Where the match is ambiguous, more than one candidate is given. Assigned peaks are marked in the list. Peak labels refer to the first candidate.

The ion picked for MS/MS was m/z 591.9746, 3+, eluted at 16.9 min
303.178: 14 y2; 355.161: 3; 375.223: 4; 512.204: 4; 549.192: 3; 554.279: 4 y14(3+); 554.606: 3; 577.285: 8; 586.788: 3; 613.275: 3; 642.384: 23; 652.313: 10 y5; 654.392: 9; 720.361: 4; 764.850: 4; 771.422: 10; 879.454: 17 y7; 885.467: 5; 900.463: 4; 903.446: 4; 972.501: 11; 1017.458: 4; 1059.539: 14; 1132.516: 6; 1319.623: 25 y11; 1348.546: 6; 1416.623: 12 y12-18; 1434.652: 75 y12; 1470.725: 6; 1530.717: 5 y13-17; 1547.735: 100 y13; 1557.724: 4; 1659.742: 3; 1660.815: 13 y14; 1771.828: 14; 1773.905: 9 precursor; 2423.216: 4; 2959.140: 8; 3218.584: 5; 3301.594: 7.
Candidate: LLIDSTHDARPHDQR (99%)
Calculated monoisotopic mass: 1772.8918 Da
Cleavages seen: 7 of 14
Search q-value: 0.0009
Precursor neutral mass: 1772.902 Da
Residues the ladder does not order: S5-D8, A9-R10, P11-D13, Q14-R15

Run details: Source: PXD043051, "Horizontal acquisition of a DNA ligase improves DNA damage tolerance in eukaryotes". The sample under study is from Adineta vaga. Sample conditions: material: whole animal soluble protein extract. enzyme=trypsin. For these measurements the instrument was timsTOF Pro.